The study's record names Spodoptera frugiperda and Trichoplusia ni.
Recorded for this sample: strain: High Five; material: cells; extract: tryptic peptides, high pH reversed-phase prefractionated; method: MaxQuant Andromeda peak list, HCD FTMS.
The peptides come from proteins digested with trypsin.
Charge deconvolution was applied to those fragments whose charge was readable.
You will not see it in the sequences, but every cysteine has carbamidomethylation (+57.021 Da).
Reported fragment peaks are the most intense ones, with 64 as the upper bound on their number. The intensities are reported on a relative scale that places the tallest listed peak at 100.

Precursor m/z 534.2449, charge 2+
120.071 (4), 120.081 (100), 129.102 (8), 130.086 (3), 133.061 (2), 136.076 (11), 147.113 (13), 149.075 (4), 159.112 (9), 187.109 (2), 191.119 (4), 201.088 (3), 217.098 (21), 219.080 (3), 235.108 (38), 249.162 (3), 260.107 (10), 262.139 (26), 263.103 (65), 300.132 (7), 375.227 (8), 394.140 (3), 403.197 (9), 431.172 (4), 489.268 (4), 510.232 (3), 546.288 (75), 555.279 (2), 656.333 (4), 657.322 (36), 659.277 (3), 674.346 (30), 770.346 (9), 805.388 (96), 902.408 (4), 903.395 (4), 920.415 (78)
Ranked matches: {"FDMQGNIDK": "firm"}
Mass error: -0.1 ppm
Matched intensity: 88%
Bonds covered: 8 of 8
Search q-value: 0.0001
Stretches of unproven order: none
Identified fragments: 147.11 [y1], 262.14 [y2], 375.23 [y3], 489.27 [y4], 546.29 [y5], 674.35 [y6], 805.39 [y7], 403.20 [y7^2+], 920.42 [y8], 263.10 [b2], 394.14 [b3], 129.10 [y1-18], 130.09 [y1-17], 656.33 [y6-18], 657.32 [y6-17], 902.41 [y8-18], 903.40 [y8-17], 235.11 [a2], 260.11 [int MQ], 300.13 [int QGN], 431.17 [int MQGN], 120.08 [imm(F)]